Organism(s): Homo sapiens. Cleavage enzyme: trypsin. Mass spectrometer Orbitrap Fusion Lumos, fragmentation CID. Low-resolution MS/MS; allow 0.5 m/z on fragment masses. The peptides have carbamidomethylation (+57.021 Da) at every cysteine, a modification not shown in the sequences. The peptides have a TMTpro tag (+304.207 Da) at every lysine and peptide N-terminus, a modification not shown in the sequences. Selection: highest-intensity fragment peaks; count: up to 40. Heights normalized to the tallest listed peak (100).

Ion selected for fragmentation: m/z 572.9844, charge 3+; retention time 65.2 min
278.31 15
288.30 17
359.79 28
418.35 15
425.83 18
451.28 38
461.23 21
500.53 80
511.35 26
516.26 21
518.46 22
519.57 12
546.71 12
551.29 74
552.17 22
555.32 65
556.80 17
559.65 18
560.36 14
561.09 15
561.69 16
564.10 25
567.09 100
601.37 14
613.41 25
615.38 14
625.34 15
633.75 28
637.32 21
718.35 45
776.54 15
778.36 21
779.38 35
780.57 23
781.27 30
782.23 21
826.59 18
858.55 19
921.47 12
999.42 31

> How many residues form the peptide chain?
Peptide length = 12 residues.

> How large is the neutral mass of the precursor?
1715.931 Da, i.e. (m/z − 1.00728) × 3.

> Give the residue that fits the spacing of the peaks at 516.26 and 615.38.
Difference 99.12, in line with valine (V) (residue mass 99.07).

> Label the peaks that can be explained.
516.26: y4
615.38: y5
999.42: y9
500.53: y9 2+
418.35: b1
555.32: b2
278.31: b2 2+
718.35: b3
359.79: b3 2+
601.37: b8 2+
567.09: parent-H2O 3+

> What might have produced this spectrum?
LHYPTGEVPFPR
Match confidence: 95%
Alternative assignments: none found

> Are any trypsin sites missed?
No missed sites.

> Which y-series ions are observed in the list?
y4, y5 and y9.